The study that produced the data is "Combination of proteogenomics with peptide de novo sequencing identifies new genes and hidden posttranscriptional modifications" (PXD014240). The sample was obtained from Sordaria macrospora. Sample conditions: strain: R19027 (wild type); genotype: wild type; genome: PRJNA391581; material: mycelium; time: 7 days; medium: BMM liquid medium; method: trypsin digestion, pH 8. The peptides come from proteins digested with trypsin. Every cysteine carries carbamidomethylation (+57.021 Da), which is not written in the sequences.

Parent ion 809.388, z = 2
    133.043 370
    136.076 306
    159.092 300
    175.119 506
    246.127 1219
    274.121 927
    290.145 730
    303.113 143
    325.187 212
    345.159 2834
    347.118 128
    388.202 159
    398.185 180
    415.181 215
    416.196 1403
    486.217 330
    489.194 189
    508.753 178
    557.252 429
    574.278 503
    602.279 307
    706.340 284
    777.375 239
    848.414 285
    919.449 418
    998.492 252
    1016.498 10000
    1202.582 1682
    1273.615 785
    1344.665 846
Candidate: CLAAWPAAASITDDR, confident
Intensity explained: 90%
From protein: Uncharacterized protein (SMACR_01567, A0A8S9A1I9)
Residues: 598-612
Organism: Sordaria macrospora
Order not shown by the fragments: C1-L2, S10-D13
Interpreted peaks: y1 (175.119); y2 (290.145); y6 (706.340); y7 (777.375); y8 (848.414); y9 (919.449); y10 (1016.498); y10(2+) (508.753); y11 (1202.582); y12 (1273.615); b2 (274.121); b3 (345.159); b4 (416.196); b5 (602.279); y4-NH3 (489.194); y10-H2O (998.492); b4-H2O (398.185); a1 (133.043); a2 (246.127); a4 (388.202); a5 (574.278); imm(W) (159.092)